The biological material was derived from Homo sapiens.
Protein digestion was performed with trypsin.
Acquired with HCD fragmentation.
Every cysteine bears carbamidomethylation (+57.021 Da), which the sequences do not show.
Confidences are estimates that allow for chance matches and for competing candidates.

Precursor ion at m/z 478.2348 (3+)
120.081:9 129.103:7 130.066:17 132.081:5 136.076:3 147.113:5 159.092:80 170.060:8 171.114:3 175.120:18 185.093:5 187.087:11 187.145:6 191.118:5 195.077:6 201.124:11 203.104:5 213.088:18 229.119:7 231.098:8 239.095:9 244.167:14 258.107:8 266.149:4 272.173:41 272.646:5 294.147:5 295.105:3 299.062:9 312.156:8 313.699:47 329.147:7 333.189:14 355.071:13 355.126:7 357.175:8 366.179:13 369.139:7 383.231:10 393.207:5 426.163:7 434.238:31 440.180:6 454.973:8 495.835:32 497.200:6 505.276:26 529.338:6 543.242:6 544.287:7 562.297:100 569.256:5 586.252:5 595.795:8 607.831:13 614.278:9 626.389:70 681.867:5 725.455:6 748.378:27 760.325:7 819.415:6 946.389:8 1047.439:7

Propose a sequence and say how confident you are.
1. VQ(+0.98)QDAAAWGATSAR [confident, 98%]

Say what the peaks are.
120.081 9 n/a
129.103 7 n/a
130.066 17 n/a
132.081 5 n/a
136.076 3 n/a
147.113 5 n/a
159.092 80 imm(W)
170.060 8 n/a
171.114 3 n/a
175.120 18 y1
185.093 5 n/a
187.087 11 n/a
187.145 6 n/a
191.118 5 n/a
195.077 6 n/a
201.124 11 a2
203.104 5 n/a
213.088 18 n/a
229.119 7 b2
231.098 8 n/a
239.095 9 n/a
244.167 14 n/a
258.107 8 n/a
266.149 4 n/a
272.173 41 n/a
272.646 5 y6-H2O++
294.147 5 n/a
295.105 3 n/a
299.062 9 n/a
312.156 8 n/a
313.699 47 n/a
329.147 7 DAAA internal
333.189 14 y3
355.071 13 n/a
355.126 7 n/a
357.175 8 b3
366.179 13 y7-NH3++
369.139 7 n/a
383.231 10 n/a
393.207 5 n/a
426.163 7 n/a
434.238 31 y4
440.180 6 n/a
454.973 8 n/a
495.835 32 n/a
497.200 6 n/a
505.276 26 y5
529.338 6 n/a
543.242 6 b5
544.287 7 y6-H2O
562.297 100 y6
569.256 5 n/a
586.252 5 n/a
595.795 8 n/a
607.831 13 n/a
614.278 9 b6
626.389 70 n/a
681.867 5 n/a
725.455 6 n/a
748.378 27 y7
760.325 7 n/a
819.415 6 y8
946.389 8 n/a
1047.439 7 n/a

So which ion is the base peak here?
Peak m/z 562.297 -> y6: the last 6 residues (GATSAR), charge 1+.

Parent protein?
Autophagy-related protein 9B (ATG9B, Q674R7), residues 735 to 748.